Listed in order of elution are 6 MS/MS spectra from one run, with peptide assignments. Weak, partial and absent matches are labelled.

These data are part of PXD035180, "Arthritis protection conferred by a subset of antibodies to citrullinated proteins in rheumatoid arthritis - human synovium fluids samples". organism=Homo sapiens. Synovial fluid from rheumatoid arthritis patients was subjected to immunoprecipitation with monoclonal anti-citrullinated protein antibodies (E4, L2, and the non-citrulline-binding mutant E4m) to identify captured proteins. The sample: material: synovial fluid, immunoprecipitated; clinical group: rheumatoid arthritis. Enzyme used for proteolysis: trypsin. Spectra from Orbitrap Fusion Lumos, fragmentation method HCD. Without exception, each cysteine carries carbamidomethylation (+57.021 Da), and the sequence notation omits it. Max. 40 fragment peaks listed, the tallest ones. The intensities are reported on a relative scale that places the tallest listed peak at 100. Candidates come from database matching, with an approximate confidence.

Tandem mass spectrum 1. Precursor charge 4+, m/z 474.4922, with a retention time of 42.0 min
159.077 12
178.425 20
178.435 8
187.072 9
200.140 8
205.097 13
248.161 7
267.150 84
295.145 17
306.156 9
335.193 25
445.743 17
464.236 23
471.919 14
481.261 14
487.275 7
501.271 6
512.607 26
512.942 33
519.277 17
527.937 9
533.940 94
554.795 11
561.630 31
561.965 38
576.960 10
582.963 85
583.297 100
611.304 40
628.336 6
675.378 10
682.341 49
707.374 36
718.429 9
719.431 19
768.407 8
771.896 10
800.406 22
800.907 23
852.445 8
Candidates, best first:
  FFGEGTKKM(ox)GLAFESTK selected as M+1 (confidence 0.99)
Protein: Apolipoprotein B-100 (APOB, P04114)
Taxon: Homo sapiens
What each peak is: {"159.077": "int(GT)", "187.072": "int(GE)", "205.097": "int(FG)", "248.161": "y2", "267.150": "a2", "295.145": "b2", "306.156": "y5^2", "335.193": "y3", "464.236": "y4", "471.919": "y13^3", "533.940": "y15^3", "582.963": "y16^3", "583.297": "y16^3 iso1", "611.304": "y5", "628.336": "y11^2", "675.378": "y13-CH4SO^2", "682.341": "y6", "707.374": "y13^2", "768.407": "y15-CH4SO^2", "771.896": "y14^2", "800.406": "y15^2", "800.907": "y15^2 iso1", "852.445": "y8"}

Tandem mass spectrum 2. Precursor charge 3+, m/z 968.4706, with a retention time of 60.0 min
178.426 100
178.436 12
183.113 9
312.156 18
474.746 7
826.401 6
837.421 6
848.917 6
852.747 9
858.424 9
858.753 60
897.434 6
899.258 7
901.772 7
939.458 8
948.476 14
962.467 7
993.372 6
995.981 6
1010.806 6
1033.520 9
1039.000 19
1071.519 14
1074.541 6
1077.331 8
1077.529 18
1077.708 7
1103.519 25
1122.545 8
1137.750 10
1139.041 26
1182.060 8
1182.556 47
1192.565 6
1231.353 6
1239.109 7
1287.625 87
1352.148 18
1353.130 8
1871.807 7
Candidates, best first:
  VTEPISAESGEQVERVN(deam)EPSILEM(ox)SR (confidence 0.85)
Protein: Apolipoprotein L1 (APOL1, O14791)
Taxon: Homo sapiens
What each peak is: {"183.113": "b2-H2O", "312.156": "b3-H2O", "474.746": "y8^2", "858.753": "y23^3", "901.772": "y24^3", "948.476": "y8", "962.467": "parent-H2O^3", "1039.000": "y18^2", "1071.519": "y19-CH4SO^2", "1077.529": "y9", "1103.519": "y19^2", "1139.041": "y20^2", "1182.556": "y21^2", "1192.565": "y10", "1239.109": "y22^2", "1287.625": "y23^2", "1352.148": "y24^2"}

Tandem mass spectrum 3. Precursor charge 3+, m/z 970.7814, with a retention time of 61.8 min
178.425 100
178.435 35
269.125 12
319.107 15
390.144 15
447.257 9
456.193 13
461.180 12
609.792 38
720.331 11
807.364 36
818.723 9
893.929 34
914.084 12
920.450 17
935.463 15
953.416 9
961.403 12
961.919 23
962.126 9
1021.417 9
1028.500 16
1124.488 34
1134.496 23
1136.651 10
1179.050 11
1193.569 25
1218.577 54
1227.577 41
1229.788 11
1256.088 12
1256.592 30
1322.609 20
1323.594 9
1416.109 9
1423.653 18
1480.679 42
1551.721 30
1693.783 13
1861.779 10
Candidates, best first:
  NGPMGPPGM(ox)PGVPGPM(diox)GIPGEPGEEGRYK (confidence 0.30)
  NGPMGPP(ox)GMPGVPGPM(diox)GIPGEPGEEGRYK (confidence 0.10)
What each peak is for the first candidate: {"269.125": "b3", "456.193": "int(PGM(ox)PG)", "609.792": "y11^2", "935.463": "y8", "1028.500": "y20^2", "1179.050": "y23^2", "1218.577": "y11", "1227.577": "y24^2", "1256.088": "y25^2", "1256.592": "y25^2 iso1", "1551.721": "y14"}

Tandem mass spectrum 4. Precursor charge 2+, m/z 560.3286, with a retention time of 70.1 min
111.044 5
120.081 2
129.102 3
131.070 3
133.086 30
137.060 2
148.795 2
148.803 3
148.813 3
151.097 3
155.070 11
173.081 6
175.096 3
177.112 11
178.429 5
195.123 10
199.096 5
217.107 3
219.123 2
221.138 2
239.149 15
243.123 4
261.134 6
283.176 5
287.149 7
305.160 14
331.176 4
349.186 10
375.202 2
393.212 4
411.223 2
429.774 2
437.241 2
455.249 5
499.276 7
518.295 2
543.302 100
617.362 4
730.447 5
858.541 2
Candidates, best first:
  FNKLVTELR (confidence 0.75)
What each peak is: {"120.081": "imm F", "429.774": "y7^2", "518.295": "y4", "617.362": "y5", "730.447": "y6", "858.541": "y7"}

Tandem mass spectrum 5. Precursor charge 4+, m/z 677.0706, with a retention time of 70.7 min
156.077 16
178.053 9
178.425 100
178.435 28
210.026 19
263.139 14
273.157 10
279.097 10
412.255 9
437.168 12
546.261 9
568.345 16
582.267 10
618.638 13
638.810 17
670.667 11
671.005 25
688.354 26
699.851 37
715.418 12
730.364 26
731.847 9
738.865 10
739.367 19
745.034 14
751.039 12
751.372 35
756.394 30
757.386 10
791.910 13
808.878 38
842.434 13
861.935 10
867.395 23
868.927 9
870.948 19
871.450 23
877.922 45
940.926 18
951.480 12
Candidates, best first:
  YDSAPATDGSGTALGW(kyn)TVAWKNNYR (confidence 0.35)
What each peak is: {"279.097": "b2", "437.168": "b4", "699.851": "y11^2", "756.394": "y12^2", "791.910": "y13^2", "842.434": "y14^2", "861.935": "y15-H2O^2", "870.948": "y15^2", "871.450": "y15^2 iso1", "951.480": "y7"}

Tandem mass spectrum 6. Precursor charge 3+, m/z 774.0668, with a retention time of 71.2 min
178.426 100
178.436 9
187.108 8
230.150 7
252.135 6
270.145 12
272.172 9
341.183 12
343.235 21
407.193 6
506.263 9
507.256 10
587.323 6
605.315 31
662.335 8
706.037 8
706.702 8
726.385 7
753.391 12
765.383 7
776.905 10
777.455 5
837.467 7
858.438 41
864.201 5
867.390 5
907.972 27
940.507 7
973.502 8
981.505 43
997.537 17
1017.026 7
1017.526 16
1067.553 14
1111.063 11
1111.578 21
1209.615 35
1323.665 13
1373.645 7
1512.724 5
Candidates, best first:
  VSTAFVYTKNPN(deam)GYSFSIPVK (confidence 0.95)
Protein: Apolipoprotein B-100 (APOB, P04114)
Taxon: Homo sapiens
What each peak is: {"187.108": "b2", "230.150": "int(TK)", "270.145": "b3-H2O", "341.183": "b4-H2O", "343.235": "y3", "407.193": "int(STAF)", "506.263": "b5", "507.256": "int(YTKN)", "587.323": "b6-H2O", "605.315": "y11^2", "662.335": "b12^2", "726.385": "y13^2", "776.905": "y14^2", "777.455": "y7", "858.438": "y15^2", "907.972": "y16^2", "940.507": "y8", "981.505": "y17^2", "997.537": "b9", "1017.026": "y18^2", "1017.526": "y18^2 iso1", "1067.553": "y19^2", "1111.063": "y20^2", "1111.578": "b10", "1209.615": "y11", "1323.665": "b12"}